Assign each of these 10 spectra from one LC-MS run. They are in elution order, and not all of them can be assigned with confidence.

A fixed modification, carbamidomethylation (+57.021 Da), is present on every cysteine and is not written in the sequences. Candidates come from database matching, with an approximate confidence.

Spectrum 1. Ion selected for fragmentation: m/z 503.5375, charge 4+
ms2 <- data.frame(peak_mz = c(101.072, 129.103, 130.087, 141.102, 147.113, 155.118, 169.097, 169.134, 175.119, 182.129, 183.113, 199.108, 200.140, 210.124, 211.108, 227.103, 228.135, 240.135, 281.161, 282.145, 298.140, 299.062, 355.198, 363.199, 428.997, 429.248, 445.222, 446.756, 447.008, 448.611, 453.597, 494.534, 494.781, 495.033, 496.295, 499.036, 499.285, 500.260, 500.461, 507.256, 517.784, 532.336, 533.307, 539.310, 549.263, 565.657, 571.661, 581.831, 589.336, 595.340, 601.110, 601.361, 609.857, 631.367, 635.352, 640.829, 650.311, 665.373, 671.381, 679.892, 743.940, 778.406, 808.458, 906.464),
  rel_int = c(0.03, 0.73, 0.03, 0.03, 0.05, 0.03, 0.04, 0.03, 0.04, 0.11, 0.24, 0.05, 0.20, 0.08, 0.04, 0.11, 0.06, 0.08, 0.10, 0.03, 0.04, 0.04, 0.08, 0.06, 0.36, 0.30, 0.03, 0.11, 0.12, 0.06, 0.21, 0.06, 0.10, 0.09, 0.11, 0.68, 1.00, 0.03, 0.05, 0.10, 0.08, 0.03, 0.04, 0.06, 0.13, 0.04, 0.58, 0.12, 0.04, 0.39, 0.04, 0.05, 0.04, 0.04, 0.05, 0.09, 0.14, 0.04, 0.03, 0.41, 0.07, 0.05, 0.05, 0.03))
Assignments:
175.12,y1
363.20,y3
549.26,y5
650.31,y6
778.41,y7
906.46,y8
517.78,y9(2+)
581.83,y10(2+)
631.37,y11(2+)
679.89,y12(2+)
453.60,y12(3+)
743.94,y13(2+)
496.30,y13(3+)
808.46,y14(2+)
539.31,y14(3+)
571.66,y15(3+)
429.00,y15(4+)
595.34,y16(3+)
446.76,y16(4+)
228.14,b2
445.22,y8-NH3(2+)
671.38,y12-NH3(2+)
210.12,b2-H2O
211.11,b2-NH3
281.16,b3-H2O
282.15,b3-NH3
507.26,b5-H2O
635.35,b6-H2O
101.07,a1
200.14,a2
499.04,p-H2O(4+)
499.29,p-NH3(4+)
141.10,internal AP-CO
169.10,internal AP
199.11,internal PE-CO
227.10,internal PE
298.14,internal APE
355.20,internal PEK
429.25,y15(4+) M+1
447.01,y16(4+) M+1
Best candidate: QVAPEKPVKKQKTGETSR, probability 0.99

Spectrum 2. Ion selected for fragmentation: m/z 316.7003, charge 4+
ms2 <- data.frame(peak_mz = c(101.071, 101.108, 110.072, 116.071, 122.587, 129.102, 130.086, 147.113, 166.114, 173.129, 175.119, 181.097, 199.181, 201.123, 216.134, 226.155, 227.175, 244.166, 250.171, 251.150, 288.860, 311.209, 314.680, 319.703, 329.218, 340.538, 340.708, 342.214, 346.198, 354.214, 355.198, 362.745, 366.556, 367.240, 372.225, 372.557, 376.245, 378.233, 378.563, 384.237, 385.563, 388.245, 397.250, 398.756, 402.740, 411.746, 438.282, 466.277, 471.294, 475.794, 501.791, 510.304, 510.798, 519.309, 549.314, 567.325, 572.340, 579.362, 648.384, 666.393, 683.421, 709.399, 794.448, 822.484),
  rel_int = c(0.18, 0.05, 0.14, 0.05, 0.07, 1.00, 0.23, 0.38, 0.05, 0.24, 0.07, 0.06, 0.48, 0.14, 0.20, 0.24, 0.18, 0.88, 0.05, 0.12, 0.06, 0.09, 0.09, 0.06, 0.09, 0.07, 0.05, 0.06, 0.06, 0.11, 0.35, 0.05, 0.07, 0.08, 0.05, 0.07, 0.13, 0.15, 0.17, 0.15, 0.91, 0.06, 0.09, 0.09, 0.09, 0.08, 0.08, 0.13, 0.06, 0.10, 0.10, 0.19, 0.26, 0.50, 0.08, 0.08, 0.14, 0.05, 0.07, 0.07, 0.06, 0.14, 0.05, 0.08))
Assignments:
147.11,y1
244.17,y2
122.59,y2(2+)
372.23,y3
471.29,y4
572.34,y5
709.40,y6
822.48,y7
411.75,y7(2+)
475.79,y8(2+)
519.31,y9(2+)
384.24,y10(3+)
227.18,b2
397.25,b7(2+)
129.10,y1-H2O
130.09,y1-NH3
226.16,y2-H2O
354.21,y3-H2O
346.20,y6-H2O(2+)
402.74,y7-H2O(2+)
510.30,y9-H2O(2+)
510.80,y9-NH3(2+)
388.25,b7-H2O(2+)
199.18,a2
173.13,internal LS-CO
201.12,internal LS
216.13,internal SK
251.15,internal LH
311.21,internal LSK-H2O
329.22,internal LSK
466.28,internal SKLH
101.07,imm. Q
101.11,imm. K
110.07,imm. H
Best candidate: ILSKLHTVQPK, probability 0.99

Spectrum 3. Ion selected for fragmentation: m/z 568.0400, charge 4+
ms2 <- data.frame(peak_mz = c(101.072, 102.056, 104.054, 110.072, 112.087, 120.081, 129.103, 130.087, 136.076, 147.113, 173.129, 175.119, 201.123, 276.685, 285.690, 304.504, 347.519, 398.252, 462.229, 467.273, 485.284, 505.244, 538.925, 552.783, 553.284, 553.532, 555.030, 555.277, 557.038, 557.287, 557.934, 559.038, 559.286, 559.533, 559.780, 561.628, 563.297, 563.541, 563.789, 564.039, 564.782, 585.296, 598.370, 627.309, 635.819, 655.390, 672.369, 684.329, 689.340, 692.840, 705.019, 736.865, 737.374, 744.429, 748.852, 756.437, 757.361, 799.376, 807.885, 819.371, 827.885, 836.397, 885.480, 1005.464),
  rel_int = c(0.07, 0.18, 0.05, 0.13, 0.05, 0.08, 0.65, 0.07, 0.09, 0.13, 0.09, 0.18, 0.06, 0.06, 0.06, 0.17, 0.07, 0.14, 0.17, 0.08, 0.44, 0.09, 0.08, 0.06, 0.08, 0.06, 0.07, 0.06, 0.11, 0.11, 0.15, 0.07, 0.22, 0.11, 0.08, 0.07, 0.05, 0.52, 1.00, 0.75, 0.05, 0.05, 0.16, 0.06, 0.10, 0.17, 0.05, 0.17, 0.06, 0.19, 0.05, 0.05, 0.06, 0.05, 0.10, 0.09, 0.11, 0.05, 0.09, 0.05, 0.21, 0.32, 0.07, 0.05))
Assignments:
175.12,y1
304.50,y6(3+)
347.52,y7(3+)
585.30,y8(2+)
635.82,y9(2+)
692.84,y10(2+)
462.23,y10(3+)
757.36,y11(2+)
505.24,y11(3+)
807.89,y12(2+)
538.93,y12(3+)
836.40,y13(2+)
557.93,y13(3+)
705.02,y17(3+)
398.25,b3
485.28,b4
598.37,b5
655.39,b6
756.44,b7
885.48,b8
627.31,y9-NH3(2+)
684.33,y10-NH3(2+)
748.85,y11-NH3(2+)
799.38,y12-NH3(2+)
827.89,y13-NH3(2+)
467.27,b4-H2O
563.54,p-H2O(4+)
563.79,p-NH3(4+)
173.13,internal SI-CO
201.12,internal SI
101.07,imm. Q
102.06,imm. E
112.09,imm. R-NH3
120.08,imm. F
136.08,imm. Y
564.04,p-NH3(4+) M+1
Best candidate: RLQSIGTENTEENRRFYR, probability 0.99

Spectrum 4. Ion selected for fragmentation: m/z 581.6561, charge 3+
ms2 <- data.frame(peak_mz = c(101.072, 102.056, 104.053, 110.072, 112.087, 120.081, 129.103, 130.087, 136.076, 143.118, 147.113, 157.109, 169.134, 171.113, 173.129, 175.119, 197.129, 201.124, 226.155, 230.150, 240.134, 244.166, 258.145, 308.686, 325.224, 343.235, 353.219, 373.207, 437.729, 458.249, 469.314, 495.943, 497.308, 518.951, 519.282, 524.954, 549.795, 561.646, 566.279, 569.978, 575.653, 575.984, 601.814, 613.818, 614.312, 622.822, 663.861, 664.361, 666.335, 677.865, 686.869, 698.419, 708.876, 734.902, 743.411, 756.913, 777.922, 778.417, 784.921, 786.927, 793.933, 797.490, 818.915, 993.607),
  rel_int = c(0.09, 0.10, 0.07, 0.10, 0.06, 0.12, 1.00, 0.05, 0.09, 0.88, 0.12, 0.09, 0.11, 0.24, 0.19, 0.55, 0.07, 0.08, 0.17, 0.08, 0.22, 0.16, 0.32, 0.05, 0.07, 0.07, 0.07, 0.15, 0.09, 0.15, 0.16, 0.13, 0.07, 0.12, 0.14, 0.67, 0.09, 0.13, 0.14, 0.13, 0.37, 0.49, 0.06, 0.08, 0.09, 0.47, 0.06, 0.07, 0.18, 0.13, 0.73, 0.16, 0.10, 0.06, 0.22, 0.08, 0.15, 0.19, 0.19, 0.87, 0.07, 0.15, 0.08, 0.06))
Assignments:
175.12,y1
308.69,y4(2+)
373.21,y5(2+)
437.73,y6(2+)
566.28,y8(2+)
622.82,y9(2+)
686.87,y10(2+)
743.41,y11(2+)
495.94,y11(3+)
786.93,y12(2+)
524.95,y12(3+)
171.11,b2
258.15,b3
784.92,b13(2+)
157.11,y1-H2O
613.82,y9-H2O(2+)
614.31,y9-NH3(2+)
677.87,y10-H2O(2+)
734.90,y11-NH3(2+)
777.92,y12-H2O(2+)
778.42,y12-NH3(2+)
240.13,b3-H2O
353.22,b4-H2O
143.12,a2
230.15,a3
575.65,p-H2O(3+)
575.98,p-NH3(3+)
173.13,internal IS-CO
201.12,internal IS
101.07,imm. Q
102.06,imm. E
112.09,imm. R-NH3
Best candidate: GISIKLQEEERERR, probability 0.99
Apparently also in the isolation window: TKIKELNNTCEPVVTQPKPK, charge 4, m/z 581.82; its peaks: y1 147.11, y2 244.17, b3 343.24, y4 469.31, y6 698.42, y7 797.49, y9 993.61

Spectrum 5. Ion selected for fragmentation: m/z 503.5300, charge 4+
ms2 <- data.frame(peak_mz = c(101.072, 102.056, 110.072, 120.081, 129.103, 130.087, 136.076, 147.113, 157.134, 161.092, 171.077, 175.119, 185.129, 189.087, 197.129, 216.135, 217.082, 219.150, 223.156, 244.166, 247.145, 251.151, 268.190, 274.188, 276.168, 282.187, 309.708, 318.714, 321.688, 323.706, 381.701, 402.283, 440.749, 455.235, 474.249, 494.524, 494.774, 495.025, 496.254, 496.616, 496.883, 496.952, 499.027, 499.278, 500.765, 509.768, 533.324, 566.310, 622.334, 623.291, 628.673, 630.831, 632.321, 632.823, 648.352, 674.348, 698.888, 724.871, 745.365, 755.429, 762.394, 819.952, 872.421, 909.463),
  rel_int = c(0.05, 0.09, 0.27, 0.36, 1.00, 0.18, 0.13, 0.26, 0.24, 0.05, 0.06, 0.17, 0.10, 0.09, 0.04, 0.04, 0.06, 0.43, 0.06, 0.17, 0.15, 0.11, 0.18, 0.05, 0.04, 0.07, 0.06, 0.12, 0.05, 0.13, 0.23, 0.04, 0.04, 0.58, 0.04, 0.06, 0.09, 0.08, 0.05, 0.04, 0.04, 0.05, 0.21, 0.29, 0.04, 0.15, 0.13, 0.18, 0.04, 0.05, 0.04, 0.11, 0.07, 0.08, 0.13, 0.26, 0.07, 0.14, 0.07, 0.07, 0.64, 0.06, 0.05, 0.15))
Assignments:
147.11,y1
474.25,y8(2+)
509.77,y9(2+)
566.31,y10(2+)
630.83,y11(2+)
674.35,y12(2+)
724.87,y13(2+)
251.15,b2
282.19,b5(2+)
440.75,b8(2+)
622.33,b17(3+)
129.10,y1-H2O
130.09,y1-NH3
500.77,y9-H2O(2+)
323.71,b6-H2O(2+)
223.16,a2
499.03,p-H2O(4+)
499.28,p-NH3(4+)
102.06,imm. E
110.07,imm. H
Best candidate: HLKALTSELANARDESKK, probability 0.90

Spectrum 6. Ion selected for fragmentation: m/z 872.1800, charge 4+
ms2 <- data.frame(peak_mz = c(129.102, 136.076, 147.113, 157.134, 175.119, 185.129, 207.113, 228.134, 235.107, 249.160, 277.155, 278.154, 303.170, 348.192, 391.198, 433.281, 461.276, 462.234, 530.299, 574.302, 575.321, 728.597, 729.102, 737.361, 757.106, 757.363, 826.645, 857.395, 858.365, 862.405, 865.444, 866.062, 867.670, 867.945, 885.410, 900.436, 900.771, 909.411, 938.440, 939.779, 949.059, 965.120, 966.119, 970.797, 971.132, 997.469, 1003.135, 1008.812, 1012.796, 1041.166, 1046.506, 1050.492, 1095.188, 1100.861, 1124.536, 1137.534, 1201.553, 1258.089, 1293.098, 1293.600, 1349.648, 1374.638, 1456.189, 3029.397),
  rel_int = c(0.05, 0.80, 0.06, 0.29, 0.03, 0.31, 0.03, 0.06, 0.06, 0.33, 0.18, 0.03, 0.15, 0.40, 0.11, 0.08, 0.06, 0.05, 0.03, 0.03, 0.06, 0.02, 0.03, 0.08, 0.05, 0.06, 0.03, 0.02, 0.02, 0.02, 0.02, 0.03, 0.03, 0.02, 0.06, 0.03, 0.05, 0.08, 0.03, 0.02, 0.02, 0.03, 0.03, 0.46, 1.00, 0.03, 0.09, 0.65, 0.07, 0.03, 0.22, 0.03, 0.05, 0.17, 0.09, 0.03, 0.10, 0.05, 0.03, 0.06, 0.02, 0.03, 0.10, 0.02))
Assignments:
147.11,y1
278.15,y2
574.30,y5
737.36,y6
909.41,y8
858.37,y14(2+)
1201.55,y20(2+)
1258.09,y21(2+)
1293.60,y22(2+)
900.44,y23(3+)
1456.19,y25(2+)
971.13,y25(3+)
185.13,b2
348.19,b3
461.28,b4
575.32,b5
1046.51,b27(3+)
129.10,y1-H2O
157.13,a2
433.28,a4
867.67,p-H2O(4+)
207.11,internal AY-CO
228.13,internal IN
235.11,internal AY
249.16,internal YI-CO
277.16,internal YI
391.20,internal YIN
462.23,internal AYIN
136.08,imm. Y
900.77,y23(3+) M+1
Best candidate: LAYINPDLALEEKN[+0.9840]KGNECFQKGDYPQAMK, probability 0.30; else LAYINPDLALEEKNKGN[+0.9840]ECFQKGDYPQAMK, probability 0.30; else LAYINPDLALEEKNKGNECFQ[+0.9840]KGDYPQAMK, probability 0.20; else LAYINPDLALEEKNKGNECFQKGDYPQAMK selected as M+1, probability 0.05

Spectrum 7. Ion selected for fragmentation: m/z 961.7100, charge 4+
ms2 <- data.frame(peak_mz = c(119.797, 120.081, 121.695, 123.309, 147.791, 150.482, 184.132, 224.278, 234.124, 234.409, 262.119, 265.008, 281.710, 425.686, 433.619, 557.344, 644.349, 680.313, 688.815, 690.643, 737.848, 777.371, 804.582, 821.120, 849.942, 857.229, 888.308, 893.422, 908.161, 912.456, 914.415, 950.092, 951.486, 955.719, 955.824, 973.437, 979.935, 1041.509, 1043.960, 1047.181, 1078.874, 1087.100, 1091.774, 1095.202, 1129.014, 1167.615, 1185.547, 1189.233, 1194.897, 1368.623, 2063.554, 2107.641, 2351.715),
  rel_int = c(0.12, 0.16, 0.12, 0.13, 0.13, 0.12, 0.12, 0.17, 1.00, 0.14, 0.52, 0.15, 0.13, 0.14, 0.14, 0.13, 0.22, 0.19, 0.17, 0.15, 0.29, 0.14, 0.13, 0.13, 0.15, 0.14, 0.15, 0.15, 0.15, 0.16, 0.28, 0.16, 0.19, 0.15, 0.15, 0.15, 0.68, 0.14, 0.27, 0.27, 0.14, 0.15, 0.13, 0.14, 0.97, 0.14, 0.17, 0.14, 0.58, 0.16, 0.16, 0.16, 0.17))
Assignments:
680.31,y6
914.42,y18(2+)
979.94,y19(2+)
1043.96,y20(2+)
1129.01,y22(2+)
1185.55,y23(2+)
1194.90,y34(3+)
262.12,b2
737.85,b13(2+)
234.12,a2
120.08,imm. F
Best candidate: NFSDNQLQEGKNVIGLQMGTNRGASQAGM[+15.9949]TGYGMPR, probability 0.55

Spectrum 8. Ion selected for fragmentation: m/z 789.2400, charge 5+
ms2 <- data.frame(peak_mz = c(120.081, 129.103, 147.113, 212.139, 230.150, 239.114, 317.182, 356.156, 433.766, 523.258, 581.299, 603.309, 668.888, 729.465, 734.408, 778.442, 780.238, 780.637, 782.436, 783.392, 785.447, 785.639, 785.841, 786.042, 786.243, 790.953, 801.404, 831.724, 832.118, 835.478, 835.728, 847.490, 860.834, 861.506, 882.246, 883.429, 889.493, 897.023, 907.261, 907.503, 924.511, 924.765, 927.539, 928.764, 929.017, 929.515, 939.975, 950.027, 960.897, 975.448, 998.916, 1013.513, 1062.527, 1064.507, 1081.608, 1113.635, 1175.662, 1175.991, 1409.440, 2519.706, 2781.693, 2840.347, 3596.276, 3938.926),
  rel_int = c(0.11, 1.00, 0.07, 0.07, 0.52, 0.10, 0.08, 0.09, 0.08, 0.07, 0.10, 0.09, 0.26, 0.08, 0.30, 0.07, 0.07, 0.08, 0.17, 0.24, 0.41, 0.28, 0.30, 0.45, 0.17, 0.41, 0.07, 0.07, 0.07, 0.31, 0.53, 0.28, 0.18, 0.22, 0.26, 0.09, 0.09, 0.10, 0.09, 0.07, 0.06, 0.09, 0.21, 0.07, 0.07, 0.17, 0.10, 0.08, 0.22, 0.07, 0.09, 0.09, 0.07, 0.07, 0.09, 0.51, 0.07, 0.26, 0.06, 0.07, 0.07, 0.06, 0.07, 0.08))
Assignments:
147.11,y1
729.47,y7
433.77,y8(2+)
668.89,y13(2+)
734.41,y14(2+)
790.95,y15(2+)
847.49,y16(2+)
897.02,y17(2+)
860.83,y24(3+)
927.54,y26(3+)
1113.64,y31(3+)
230.15,b2
317.18,b3
603.31,b7
801.40,b9
1062.53,b11
581.30,b12(2+)
129.10,y1-H2O
782.44,y15-NH3(2+)
212.14,b2-H2O
783.39,b9-H2O
785.45,p-H2O(5+)
785.64,p-NH3(5+)
120.08,imm. F
785.84,p-NH3(5+) M+1
786.04,p-NH3(5+) M+2
786.24,p-NH3(5+) M+3
Best candidate: TKSTGGAPTFNVTVTKTDKTLVLLMGKEGVHGGLINKK selected as M+1, probability 0.80; else TKSTGGAPTFN[+0.9840]VTVTKTDKTLVLLMGKEGVHGGLINKK, probability 0.10
Either deamidation, or the instrument picked a heavier isotope.

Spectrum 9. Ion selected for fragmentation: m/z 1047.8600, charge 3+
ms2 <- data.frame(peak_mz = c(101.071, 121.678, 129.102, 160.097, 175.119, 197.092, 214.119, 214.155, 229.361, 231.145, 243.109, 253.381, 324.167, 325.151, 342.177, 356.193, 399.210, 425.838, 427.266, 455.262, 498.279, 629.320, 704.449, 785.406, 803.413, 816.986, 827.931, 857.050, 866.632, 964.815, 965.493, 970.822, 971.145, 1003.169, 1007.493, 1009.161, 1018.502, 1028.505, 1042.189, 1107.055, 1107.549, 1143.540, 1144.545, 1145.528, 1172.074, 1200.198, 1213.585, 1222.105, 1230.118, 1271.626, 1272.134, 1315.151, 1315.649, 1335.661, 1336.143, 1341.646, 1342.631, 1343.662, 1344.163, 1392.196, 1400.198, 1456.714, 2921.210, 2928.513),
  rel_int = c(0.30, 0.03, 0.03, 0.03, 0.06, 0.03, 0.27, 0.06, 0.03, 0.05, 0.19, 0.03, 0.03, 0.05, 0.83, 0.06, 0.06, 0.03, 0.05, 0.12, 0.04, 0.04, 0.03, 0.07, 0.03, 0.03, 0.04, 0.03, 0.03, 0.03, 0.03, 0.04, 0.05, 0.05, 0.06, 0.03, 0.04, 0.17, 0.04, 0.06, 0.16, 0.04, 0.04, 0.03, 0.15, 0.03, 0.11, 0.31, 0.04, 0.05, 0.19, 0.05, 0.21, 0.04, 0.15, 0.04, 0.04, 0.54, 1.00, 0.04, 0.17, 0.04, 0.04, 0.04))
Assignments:
175.12,y1
399.21,y3
498.28,y4
629.32,y5
785.41,y7
1028.51,y9
1143.54,y10
1342.63,y12
827.93,y15(2+)
1007.49,y18(2+)
1107.55,y20(2+)
1172.07,y21(2+)
1272.13,y23(2+)
1315.65,y24(2+)
1344.16,y25(2+)
214.12,b2
342.18,b3
455.26,b4
1213.59,y22-H2O(2+)
1392.20,y26-NH3(2+)
197.09,b2-NH3
324.17,b3-H2O
325.15,b3-NH3
427.27,a4
1042.19,p-NH3(3+)
243.11,internal NQ
356.19,internal NQI
101.07,imm. Q
1144.55,y10 M+1
Best candidate: VNQIGSVTESLQACKLAQAN[+0.9840]GWGVMVSHR, probability 0.85; else VNQIGSVTESLQACKLAQ[+0.9840]ANGWGVMVSHR, probability 0.10
The doubt is over which residue is modified.

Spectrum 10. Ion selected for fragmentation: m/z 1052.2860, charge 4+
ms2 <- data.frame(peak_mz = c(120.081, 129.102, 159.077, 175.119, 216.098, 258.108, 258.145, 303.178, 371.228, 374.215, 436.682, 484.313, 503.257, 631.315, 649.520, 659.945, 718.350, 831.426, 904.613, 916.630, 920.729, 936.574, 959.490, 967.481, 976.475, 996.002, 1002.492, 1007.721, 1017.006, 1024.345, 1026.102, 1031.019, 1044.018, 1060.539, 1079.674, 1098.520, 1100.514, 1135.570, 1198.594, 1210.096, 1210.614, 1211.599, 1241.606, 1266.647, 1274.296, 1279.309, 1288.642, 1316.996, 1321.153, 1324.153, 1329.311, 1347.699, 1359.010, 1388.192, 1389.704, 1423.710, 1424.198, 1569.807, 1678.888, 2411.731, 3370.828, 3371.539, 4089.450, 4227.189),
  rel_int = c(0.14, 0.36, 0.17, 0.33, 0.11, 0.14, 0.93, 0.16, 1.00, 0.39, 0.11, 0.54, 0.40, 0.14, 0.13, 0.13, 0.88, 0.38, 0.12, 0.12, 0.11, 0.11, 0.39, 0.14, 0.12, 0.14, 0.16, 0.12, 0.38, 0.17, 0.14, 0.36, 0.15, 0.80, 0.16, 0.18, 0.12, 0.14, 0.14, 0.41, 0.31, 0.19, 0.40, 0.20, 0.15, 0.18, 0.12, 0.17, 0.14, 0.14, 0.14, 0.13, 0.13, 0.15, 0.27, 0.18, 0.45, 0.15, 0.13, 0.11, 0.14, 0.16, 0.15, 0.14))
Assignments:
175.12,y1
303.18,y2
374.22,y3
503.26,y4
631.32,y5
718.35,y6
831.43,y7
959.49,y8
1060.54,y9
1288.64,y11
1031.02,y18(2+)
1210.10,y21(2+)
1266.65,y22(2+)
1324.15,y23(2+)
1388.19,y25(2+)
1423.71,y26(2+)
1241.61,y34(3+)
1279.31,y35(3+)
1317.00,y36(3+)
159.08,b2
258.15,b3
371.23,b4
484.31,b5
1017.01,b20(2+)
216.10,internal SQ
258.11,internal QE
120.08,imm. F
Best candidate: SAVLISSKPGCFIAGADINMLAACKTLQEVTQLSQEAQR, probability 0.99

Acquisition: The sample material stems from Homo sapiens. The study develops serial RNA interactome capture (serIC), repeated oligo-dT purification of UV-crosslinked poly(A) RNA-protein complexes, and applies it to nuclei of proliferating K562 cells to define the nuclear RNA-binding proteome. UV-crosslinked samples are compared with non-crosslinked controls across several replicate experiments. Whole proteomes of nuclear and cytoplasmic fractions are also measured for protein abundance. Experimental condition: strain: K562; material: cytoplasmic fraction; extract: total protein; method: nanoLC-MS/MS Q Exactive Plus, data-dependent; fraction: unfractionated. The digesting enzyme was trypsin. MS/MS fragmentation: HCD.